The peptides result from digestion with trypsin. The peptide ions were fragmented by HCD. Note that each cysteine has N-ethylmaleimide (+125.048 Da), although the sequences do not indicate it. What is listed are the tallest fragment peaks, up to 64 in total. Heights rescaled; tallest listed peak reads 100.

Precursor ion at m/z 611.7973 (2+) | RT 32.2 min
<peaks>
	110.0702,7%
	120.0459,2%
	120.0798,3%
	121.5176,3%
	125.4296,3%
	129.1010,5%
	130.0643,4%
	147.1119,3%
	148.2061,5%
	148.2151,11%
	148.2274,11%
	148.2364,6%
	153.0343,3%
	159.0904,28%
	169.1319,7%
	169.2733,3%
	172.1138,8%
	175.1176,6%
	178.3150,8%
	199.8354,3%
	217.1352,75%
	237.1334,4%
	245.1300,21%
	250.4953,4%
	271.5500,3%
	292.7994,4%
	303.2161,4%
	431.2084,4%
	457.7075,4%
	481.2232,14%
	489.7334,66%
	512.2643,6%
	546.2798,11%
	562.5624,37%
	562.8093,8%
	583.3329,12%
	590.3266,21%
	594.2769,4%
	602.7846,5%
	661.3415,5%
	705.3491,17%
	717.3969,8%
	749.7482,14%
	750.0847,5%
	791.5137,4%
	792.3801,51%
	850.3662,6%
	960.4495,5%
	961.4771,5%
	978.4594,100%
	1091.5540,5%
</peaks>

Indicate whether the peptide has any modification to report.
Nope.

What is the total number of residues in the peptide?
It has 10 residues.

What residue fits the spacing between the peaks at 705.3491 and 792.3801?
The gap is 87.0310, which matches serine (S), residue mass 87.0320.

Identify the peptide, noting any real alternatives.
MIWSDGTERK
How sure: firm, 99%

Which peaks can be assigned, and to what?
y1-H2O (129.1010), y1 (147.1119), W immonium (159.0904), a2 (217.1352), b2 (245.1300), y2 (303.2161), b3 (431.2084), y8-NH3^2+ (481.2232), y8^2+ (489.7334), y9^2+ (546.2798), y5 (590.3266), parent-H2O^2+ (602.7846), y6 (705.3491), y7 (792.3801), y8-H2O (960.4495), y8 (978.4594), y9 (1091.5540)

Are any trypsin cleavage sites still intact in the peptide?
Total missed: 1 (after R9).

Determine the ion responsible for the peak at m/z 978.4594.
The ion observed at m/z 978.4594 is y8. It represents the last 8 residues (WSDGTERK), charge 1+.

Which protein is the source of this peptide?
Squalene monooxygenase (Rt10032_c24g6715, A0A511KQP0, Rhodotorula toruloides), residues 115 to 124; number of other genes with the same peptide: 1.